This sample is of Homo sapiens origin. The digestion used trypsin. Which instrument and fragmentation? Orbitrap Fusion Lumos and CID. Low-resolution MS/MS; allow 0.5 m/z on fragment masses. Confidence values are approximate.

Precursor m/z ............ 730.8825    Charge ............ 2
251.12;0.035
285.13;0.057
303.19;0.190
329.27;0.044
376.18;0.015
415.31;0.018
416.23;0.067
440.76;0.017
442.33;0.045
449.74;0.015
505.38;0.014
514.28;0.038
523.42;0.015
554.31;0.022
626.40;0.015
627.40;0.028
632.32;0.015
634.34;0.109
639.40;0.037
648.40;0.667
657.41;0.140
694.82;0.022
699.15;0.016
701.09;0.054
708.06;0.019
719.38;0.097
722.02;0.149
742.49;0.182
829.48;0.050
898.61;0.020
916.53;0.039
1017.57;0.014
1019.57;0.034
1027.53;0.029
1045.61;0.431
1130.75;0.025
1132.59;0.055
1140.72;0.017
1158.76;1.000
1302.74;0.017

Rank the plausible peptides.
(tmt)-VIGQDSSEIHF, very strong

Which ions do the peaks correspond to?
- 285.13: y2-H2O
- 303.19: y2
- 329.27: b1
- 416.23: y3
- 442.33: b2
- 627.40: b4
- 648.40: b10(2+)
- 719.38: y6
- 722.02: prec-H2O(2+)
- 742.49: b5
- 829.48: b6
- 916.53: b7
- 1019.57: y9
- 1027.53: b8-H2O
- 1045.61: b8
- 1130.75: a9
- 1132.59: y10
- 1158.76: b9

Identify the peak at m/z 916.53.
The peak at m/z 916.53 belongs to b7, i.e. the first 7 residues (VIGQDSS), charge 1+.

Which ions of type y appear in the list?
y2, y3, y6, y9 and y10.